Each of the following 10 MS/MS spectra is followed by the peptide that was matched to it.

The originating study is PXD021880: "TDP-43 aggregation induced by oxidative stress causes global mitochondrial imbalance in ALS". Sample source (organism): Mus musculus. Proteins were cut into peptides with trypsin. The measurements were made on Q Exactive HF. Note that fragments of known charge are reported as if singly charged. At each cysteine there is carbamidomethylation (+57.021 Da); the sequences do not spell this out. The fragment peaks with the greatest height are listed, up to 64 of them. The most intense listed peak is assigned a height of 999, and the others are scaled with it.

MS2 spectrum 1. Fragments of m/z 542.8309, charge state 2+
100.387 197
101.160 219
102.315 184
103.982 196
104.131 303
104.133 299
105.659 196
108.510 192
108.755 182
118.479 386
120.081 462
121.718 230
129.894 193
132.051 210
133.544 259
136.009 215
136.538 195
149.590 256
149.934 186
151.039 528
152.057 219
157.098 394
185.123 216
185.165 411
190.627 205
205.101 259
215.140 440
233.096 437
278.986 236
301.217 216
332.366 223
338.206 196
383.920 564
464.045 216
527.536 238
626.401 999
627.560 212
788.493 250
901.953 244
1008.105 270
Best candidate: TMLLPLLQR
Chance of being right: 90%
Modified residues: none; Formula: C49H89N13O12S; Calculated monoisotopic mass: 1083.6474 Da; Mass error: -0.2 ppm; Explained intensity: 15%; Measured neutral mass: 1083.647 Da; Stretches of unproven order: T1-M2, P5-R9
Labelled peaks: 205.101 [a2] | 233.096 [b2] | 626.401 [y5]

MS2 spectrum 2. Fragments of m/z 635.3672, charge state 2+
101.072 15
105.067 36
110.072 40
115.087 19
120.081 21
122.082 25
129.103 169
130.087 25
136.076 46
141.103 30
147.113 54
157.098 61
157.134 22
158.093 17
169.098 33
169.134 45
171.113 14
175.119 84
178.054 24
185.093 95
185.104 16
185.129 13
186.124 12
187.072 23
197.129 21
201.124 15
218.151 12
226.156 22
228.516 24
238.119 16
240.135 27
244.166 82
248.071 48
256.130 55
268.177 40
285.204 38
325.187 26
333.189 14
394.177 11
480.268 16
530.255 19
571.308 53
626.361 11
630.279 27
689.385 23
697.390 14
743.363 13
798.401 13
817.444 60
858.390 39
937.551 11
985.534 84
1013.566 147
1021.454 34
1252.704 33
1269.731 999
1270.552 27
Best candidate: KRPAELLEASR
Chance of being right: 90%
Modified residues: none; Formula: C54H96N18O17; Calculated monoisotopic mass: 1268.7201 Da; Mass error: -0.2 ppm; Explained intensity: 45%; Measured neutral mass: 1268.720 Da; Stretches of unproven order: K1-R2, P3-A4, E5-E8, A9-S10
Labelled peaks: 158.093 [y1-NH3] | 175.119 [y1] | 268.177 [b2-NH3] | 285.204 [b2] | 333.189 [y3] | 626.361 [precursor-H2O^2+] | 817.444 [y7] | 937.551 [b8] | 985.534 [y9] | 1269.731 [precursor]

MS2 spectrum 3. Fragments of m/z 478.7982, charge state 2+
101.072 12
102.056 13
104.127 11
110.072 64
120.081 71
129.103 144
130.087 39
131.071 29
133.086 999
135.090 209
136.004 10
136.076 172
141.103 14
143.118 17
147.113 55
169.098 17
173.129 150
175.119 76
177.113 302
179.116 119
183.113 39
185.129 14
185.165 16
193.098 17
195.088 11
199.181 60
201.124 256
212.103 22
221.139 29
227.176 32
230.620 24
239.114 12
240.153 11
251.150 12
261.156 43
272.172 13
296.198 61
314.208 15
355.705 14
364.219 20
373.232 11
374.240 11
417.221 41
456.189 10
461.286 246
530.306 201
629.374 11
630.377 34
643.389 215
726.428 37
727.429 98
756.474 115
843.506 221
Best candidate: ISILINQR
Chance of being right: 99%
Modified residues: none; Formula: C42H77N13O12; Calculated monoisotopic mass: 955.5815 Da; Mass error: +0.4 ppm; Explained intensity: 31%; Measured neutral mass: 955.582 Da; Stretches of unproven order: N6-Q7
Labelled peaks: 101.072 [Imm-Q] | 173.129 [a2] | 175.119 [y1] | 183.113 [b2-H2O] | 201.124 [b2] | 296.198 [b3-H2O] | 314.208 [b3] | 417.221 [y3] | 530.306 [y4] | 643.389 [y5] | 756.474 [y6] | 843.506 [y7]

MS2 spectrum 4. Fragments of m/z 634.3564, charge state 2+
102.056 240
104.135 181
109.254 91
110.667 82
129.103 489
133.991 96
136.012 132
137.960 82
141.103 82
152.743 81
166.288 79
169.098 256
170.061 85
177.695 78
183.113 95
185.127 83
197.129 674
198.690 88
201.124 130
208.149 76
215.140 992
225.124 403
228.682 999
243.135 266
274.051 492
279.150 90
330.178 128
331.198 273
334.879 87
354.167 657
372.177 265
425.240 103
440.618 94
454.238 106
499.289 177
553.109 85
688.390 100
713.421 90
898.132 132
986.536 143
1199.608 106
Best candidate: APLSWLTPAPSK
Chance of being right: 90%
Modified residues: none; Formula: C60H94N14O16; Calculated monoisotopic mass: 1266.6972 Da; Mass error: +0.8 ppm; Explained intensity: 17%; Measured neutral mass: 1266.698 Da; Stretches of unproven order: A1-P2, S4-W5, L6-T7, P8-A9, P10-K12
Labelled peaks: 129.103 [y1-H2O] | 141.103 [a2] | 169.098 [b2] | 331.198 [y3] | 499.289 [y5] | 713.421 [y7] | 986.536 [y9]

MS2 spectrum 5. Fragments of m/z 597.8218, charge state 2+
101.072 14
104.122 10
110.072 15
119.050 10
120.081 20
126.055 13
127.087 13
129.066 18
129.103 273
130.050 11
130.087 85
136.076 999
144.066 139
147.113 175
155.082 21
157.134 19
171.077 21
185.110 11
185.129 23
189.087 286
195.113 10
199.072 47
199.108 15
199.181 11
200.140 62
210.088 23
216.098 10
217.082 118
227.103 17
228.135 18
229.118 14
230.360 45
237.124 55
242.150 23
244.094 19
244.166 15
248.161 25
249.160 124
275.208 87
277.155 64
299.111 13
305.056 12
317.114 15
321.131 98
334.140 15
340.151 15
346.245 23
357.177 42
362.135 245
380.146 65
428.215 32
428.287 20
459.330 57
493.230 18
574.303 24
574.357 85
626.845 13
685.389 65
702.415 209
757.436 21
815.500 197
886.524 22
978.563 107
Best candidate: DTYLQDLAKK
Chance of being right: 99%
Modified residues: none; Formula: C53H87N13O18; Calculated monoisotopic mass: 1193.6292 Da; Mass error: -0.1 ppm; Explained intensity: 82%; Measured neutral mass: 1193.629 Da; Stretches of unproven order: D1-T2
Labelled peaks: 101.072 [Imm-Q] | 129.103 [y1-H2O] | 130.087 [y1-NH3] | 136.076 [Imm-Y] | 147.113 [y1] | 157.134 [int LA-CO] | 185.129 [int LA] | 189.087 [a2] | 199.072 [b2-H2O] | 200.140 [int AK] | 216.098 [int QD-CO] | 217.082 [b2] | 229.118 [int DL] | 242.150 [int LQ] | 244.094 [int QD] | 249.160 [int YL-CO] | 275.208 [y2] | 277.155 [int YL] | 346.245 [y3] | 357.177 [int LQD] | 362.135 [b3-H2O] | 380.146 [b3] | 428.215 [int QDLA] | 459.330 [y4] | 493.230 [b4] | 574.357 [y5] | 685.389 [y6-NH3] | 702.415 [y6] | 815.500 [y7] | 978.563 [y8]

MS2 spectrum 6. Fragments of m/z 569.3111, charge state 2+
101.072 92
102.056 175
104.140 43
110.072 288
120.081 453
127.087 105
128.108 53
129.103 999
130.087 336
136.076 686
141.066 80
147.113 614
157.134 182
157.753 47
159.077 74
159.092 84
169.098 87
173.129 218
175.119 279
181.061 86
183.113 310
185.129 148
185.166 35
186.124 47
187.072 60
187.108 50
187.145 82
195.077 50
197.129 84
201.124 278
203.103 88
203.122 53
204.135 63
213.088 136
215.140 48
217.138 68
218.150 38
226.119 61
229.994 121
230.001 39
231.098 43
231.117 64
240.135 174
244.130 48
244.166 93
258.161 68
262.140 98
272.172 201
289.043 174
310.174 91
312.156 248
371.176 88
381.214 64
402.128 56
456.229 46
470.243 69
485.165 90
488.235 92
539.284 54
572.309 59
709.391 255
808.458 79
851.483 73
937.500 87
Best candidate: VTEVGLSAYAK
Chance of being right: 99%
Modified residues: none; Formula: C51H84N12O17; Calculated monoisotopic mass: 1136.6077 Da; Mass error: -0.1 ppm; Explained intensity: 48%; Measured neutral mass: 1136.608 Da; Stretches of unproven order: V1-T2, G5-L6, S7-A8
Labelled peaks: 102.056 [Imm-E] | 129.103 [y1-H2O] | 130.087 [y1-NH3] | 136.076 [Imm-Y] | 147.113 [y1] | 173.129 [a2] | 183.113 [b2-H2O] | 201.124 [b2] | 218.150 [y2] | 312.156 [b3-H2O] | 381.214 [y3] | 539.284 [y5] | 709.391 [y7] | 808.458 [y8] | 937.500 [y9]

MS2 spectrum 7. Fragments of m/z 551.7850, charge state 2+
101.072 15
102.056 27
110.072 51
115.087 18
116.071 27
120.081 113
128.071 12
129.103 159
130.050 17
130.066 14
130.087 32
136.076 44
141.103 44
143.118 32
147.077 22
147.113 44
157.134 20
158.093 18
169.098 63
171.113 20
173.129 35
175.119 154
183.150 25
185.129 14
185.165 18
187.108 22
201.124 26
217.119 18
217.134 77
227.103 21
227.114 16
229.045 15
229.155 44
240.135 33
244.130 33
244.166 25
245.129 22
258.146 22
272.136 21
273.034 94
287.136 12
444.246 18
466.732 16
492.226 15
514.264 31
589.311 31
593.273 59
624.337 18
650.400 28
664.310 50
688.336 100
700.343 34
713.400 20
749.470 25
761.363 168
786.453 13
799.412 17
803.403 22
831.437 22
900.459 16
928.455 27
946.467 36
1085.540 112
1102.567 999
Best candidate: RDLEWVER
Chance of being right: 90%
Modified residues: none; Formula: C48H75N15O15; Calculated monoisotopic mass: 1101.5567 Da; Mass error: -1.1 ppm; Explained intensity: 42%; Measured neutral mass: 1101.555 Da; Stretches of unproven order: L3-E4
Labelled peaks: 102.056 [Imm-E] | 158.093 [y1-NH3] | 175.119 [y1] | 272.136 [b2] | 287.136 [y2-NH3] | 514.264 [b4] | 589.311 [y4] | 700.343 [b5] | 799.412 [b6] | 831.437 [y6] | 900.459 [a7] | 928.455 [b7] | 946.467 [y7] | 1102.567 [precursor]

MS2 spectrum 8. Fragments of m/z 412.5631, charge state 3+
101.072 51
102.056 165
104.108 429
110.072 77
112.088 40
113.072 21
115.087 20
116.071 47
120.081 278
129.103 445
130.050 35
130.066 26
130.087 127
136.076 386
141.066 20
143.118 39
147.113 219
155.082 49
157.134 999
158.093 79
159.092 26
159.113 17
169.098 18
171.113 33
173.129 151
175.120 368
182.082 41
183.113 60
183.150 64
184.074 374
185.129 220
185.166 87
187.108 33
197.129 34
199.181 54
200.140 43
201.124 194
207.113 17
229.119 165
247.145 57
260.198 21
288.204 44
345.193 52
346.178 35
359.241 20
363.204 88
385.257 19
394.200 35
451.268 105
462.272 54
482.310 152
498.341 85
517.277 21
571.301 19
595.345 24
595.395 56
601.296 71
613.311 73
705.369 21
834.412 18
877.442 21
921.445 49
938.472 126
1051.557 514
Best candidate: AILSERDLYR
Chance of being right: 90%
Modified residues: none; Formula: C54H90N16O17; Calculated monoisotopic mass: 1234.6670 Da; Mass error: +0.4 ppm; Explained intensity: 42%; Measured neutral mass: 1234.667 Da; Stretches of unproven order: A1-I2, S4-D7, L8-Y9
Labelled peaks: 102.056 [Imm-E] | 112.088 [Imm-R-NH3] | 136.076 [Imm-Y] | 157.134 [a2] | 158.093 [y1-NH3] | 175.120 [y1] | 185.129 [b2] | 451.268 [y3] | 517.277 [y8-H2O^2+] | 705.369 [y5-NH3] | 834.412 [y6-NH3] | 921.445 [y7-NH3] | 938.472 [y7] | 1051.557 [y8]

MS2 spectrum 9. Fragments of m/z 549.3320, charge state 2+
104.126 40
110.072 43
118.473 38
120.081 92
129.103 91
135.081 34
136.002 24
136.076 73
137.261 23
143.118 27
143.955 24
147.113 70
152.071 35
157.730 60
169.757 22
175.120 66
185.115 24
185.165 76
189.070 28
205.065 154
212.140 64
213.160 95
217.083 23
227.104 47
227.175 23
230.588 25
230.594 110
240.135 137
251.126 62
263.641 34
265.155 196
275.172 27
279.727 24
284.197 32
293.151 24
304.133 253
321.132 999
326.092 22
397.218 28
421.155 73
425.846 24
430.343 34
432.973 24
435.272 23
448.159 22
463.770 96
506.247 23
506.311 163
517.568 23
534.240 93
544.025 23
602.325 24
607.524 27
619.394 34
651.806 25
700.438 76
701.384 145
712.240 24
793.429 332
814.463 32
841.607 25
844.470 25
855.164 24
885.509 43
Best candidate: VLALPELSQK
Chance of being right: 90%
Modified residues: none; Formula: C50H88N12O15; Calculated monoisotopic mass: 1096.6492 Da; Mass error: +0.2 ppm; Explained intensity: 13%; Measured neutral mass: 1096.649 Da; Stretches of unproven order: V1-L2, P5-S8
Labelled peaks: 129.103 [y1-H2O] | 147.113 [y1] | 185.165 [a2] | 213.160 [b2] | 275.172 [y2] | 284.197 [b3] | 701.384 [y6] | 814.463 [y7] | 885.509 [y8]

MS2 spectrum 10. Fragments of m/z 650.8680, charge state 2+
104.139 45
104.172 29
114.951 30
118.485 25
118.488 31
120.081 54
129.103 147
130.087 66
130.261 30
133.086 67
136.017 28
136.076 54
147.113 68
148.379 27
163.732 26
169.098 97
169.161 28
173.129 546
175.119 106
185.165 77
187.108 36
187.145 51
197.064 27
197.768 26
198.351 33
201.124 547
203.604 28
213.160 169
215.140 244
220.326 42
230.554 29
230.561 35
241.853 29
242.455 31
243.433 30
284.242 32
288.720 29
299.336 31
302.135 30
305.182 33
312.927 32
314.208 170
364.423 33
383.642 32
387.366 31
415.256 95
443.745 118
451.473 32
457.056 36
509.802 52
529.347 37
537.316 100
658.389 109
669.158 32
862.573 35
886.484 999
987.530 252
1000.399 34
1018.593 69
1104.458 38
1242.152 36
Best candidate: SLLTPMEAVIAR
Chance of being right: 99%
Modified residues: none; Formula: C57H101N15O17S; Calculated monoisotopic mass: 1299.7221 Da; Mass error: -0.5 ppm; Explained intensity: 64%; Measured neutral mass: 1299.721 Da; Stretches of unproven order: S1-L2, P5-M6, A8-A11
Labelled peaks: 173.129 [a2] | 175.119 [y1] | 185.165 [int VI-CO] | 187.145 [int LT-CO] | 201.124 [b2] | 213.160 [int VI] | 215.140 [int LT] | 314.208 [b3] | 415.256 [b4] | 443.745 [y8^2+] | 529.347 [y5] | 658.389 [y6] | 886.484 [y8] | 987.530 [y9]